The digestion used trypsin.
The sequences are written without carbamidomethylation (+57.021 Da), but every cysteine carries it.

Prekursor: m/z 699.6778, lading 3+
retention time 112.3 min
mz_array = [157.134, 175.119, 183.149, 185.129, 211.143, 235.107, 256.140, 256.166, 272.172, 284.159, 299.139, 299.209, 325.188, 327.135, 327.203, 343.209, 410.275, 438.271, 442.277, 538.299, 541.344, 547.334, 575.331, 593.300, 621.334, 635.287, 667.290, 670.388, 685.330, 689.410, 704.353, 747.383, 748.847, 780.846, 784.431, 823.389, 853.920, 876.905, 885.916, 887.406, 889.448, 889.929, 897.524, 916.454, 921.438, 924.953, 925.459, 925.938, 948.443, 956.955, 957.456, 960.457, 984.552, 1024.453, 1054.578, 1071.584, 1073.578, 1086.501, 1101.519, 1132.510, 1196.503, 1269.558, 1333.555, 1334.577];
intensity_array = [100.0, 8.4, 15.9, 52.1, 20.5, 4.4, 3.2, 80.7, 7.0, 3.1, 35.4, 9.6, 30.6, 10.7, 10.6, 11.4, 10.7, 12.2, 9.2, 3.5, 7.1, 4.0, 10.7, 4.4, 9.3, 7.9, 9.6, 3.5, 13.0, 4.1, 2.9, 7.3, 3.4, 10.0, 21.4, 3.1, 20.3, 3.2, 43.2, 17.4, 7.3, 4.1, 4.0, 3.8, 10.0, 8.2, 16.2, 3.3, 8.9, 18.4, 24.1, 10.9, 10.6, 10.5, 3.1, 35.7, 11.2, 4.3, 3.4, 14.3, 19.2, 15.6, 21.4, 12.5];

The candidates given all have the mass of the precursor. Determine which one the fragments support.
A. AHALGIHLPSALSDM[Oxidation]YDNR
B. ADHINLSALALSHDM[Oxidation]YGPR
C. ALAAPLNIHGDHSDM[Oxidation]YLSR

C, sequence ALAAPLNIHGDHSDM[Oxidation]YLSR. Matched b and y fragment ions: 1 for A, 2 for B and 15 for C.

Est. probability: 99%
Peak assignments:
a(2) 157.13
y(1) 175.12
internal PL-CO 183.15
b(2) 185.13
internal PL 211.14
b(3) 256.17
a(4) 299.21
internal PLN 325.19
b(4) 327.20
internal PLNI 438.27
y(4) 538.30
internal PLNIH 575.33
y(5)-CH4SO 621.33
y(11)-CH4SO^2 635.29
y(11)^2 667.29
y(5) 685.33
y(13)-CH4SO^2 748.85
y(13)^2 780.85
y(15)-CH4SO^2 853.92
y(15)-H2O^2 876.91
y(15)^2 885.92
y(16)^2 921.44
y(17)-CH4SO^2 924.95
y(17)-CH4SO^2+i 925.46
y(17)-NH3^2 948.44
y(17)^2 956.96
y(17)^2+i 957.46
y(8)-CH4SO 960.46
y(8) 1024.45
b(11) 1073.58
y(10)-CH4SO 1132.51
y(10) 1196.50
y(11)-CH4SO 1269.56
y(11) 1333.56